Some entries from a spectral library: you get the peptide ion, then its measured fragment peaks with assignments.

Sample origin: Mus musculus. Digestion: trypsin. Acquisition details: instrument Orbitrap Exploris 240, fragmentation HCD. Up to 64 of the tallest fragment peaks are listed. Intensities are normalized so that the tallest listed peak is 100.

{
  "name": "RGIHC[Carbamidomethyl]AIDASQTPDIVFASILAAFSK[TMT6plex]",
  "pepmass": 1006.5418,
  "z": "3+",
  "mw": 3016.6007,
  "msms": [[110.07,19,"immonium H"],[120.08,26,"immonium F"],[136.08,13],[159.09,13],[175.12,11],[213.09,29,"internal PD"],[230.17,48,"intact tag"],[289.16,9],[296.12,9],[298.18,10],[326.17,19,"internal PDI"],[376.28,37,"y1"],[425.24,9,"internal PDIV"],[462.23,15,"b8++"],[463.31,41,"y2"],[495.76,9],[497.75,9,"b9++"],[510.32,9],[510.82,13],[523.34,10],[536.29,14],[567.36,9],[574.31,36],[596.29,10,"b11-H2O++"],[605.29,14,"b11++"],[610.38,49,"y3"],[624.30,10,"b5"],[624.37,81],[624.87,100],[646.81,19,"b12-H2O++"],[655.81,28,"b12++"],[677.38,9],[681.41,53,"y4"],[752.45,50,"y5"],[752.85,13,"b14-H2O++"],[761.85,58,"b14++"],[793.95,14],[794.45,16],[804.40,12],[806.48,22],[808.42,16,"b7"],[818.40,25,"b15++"],[865.53,63,"y6"],[867.93,28,"b16++"],[876.42,9],[923.45,29,"b8"],[972.50,10],[1022.48,13],[1065.65,17,"y8"],[1081.52,12,"b10"],[1093.62,10],[1136.69,11,"y9"],[1152.54,10],[1209.58,20,"b11"],[1247.74,16],[1248.74,23],[1266.61,12],[1292.61,19,"b12-H2O"],[1298.59,9],[1299.60,15],[1306.68,10],[1310.62,33,"b12"],[1769.80,10],[1770.79,14]]
}
Match probability: 99%

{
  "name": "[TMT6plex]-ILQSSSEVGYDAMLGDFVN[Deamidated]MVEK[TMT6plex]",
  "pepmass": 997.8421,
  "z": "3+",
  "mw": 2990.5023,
  "msms": [[110.07,84],[120.08,96,"immonium F"],[136.08,83,"immonium Y"],[159.09,26],[163.11,17],[166.06,20],[169.10,16],[175.12,37],[183.15,16],[193.10,18],[195.09,16],[223.16,25],[226.12,16],[227.59,19],[230.17,98,"intact tag"],[234.12,21],[235.11,17],[242.15,16,"internal LQ"],[248.18,53],[251.15,63],[336.12,18,"internal GYD"],[343.25,17,"b1"],[376.28,80,"y1"],[405.24,20],[435.19,19,"internal VGYD"],[442.28,88],[456.34,18,"b2"],[478.77,41],[505.32,74,"y2"],[537.30,17],[565.81,16],[584.40,54,"b3"],[604.39,47,"y3"],[612.38,20],[671.43,19,"b4"],[684.42,22],[693.40,19],[735.43,50,"y4"],[758.46,29,"b5"],[759.39,18],[796.18,22],[811.48,19],[845.50,17,"b6"],[850.45,63,"y5"],[883.96,29],[884.46,41],[884.96,49],[924.56,25],[925.56,36],[949.52,27,"y6"],[956.52,17,"b7-H2O"],[974.54,100,"b7"],[989.54,20],[1073.60,64,"b8"],[1101.86,17],[1130.63,57,"b9"],[1138.03,16],[1165.71,20],[1166.71,25],[1268.64,28,"y9"],[1346.05,16],[1354.70,17],[1480.75,26],[1517.77,17]]
}
Match probability: 99%

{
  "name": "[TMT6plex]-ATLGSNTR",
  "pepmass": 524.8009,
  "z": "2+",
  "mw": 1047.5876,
  "msms": [[112.09,13,"immonium R-NH3"],[113.07,8],[115.09,4],[116.07,7],[144.08,4],[158.09,19,"y1-NH3"],[175.12,51,"y1"],[176.16,3],[186.15,5],[188.16,5],[216.10,5,"internal NT"],[230.17,50,"intact tag"],[241.13,5],[259.14,14,"y2-NH3"],[273.21,18,"a1"],[276.17,7,"y2"],[301.21,24,"b1"],[356.16,6],[358.23,4],[360.15,4,"internal GSNT"],[373.18,12,"y3-NH3"],[374.26,5,"a2"],[378.21,3],[384.24,3,"b2-H2O"],[390.21,3,"y3"],[402.25,27,"b2"],[443.19,3],[477.24,4,"y4"],[487.34,5,"a3"],[493.78,3],[497.33,3,"b3-H2O"],[498.77,3],[500.21,3],[502.79,18],[507.28,4],[509.80,4],[515.34,22,"b3"],[515.79,19,"prec-H2O++"],[517.24,6,"y5-NH3"],[534.26,18,"y5"],[572.36,39,"b4"],[630.32,3,"y6-NH3"],[631.40,8,"a5"],[641.38,11,"b5-H2O"],[647.35,18,"y6"],[659.39,34,"b5"],[676.42,4],[704.37,4],[728.42,4],[731.37,3,"y7-NH3"],[745.44,10,"a6"],[748.39,29,"y7"],[755.42,6,"b6-H2O"],[773.43,37,"b6"],[819.43,25],[846.49,5],[847.44,6],[849.45,5],[873.45,7],[874.45,9],[876.45,11],[890.47,43],[891.47,100],[893.48,73]]
}
Match probability: 99%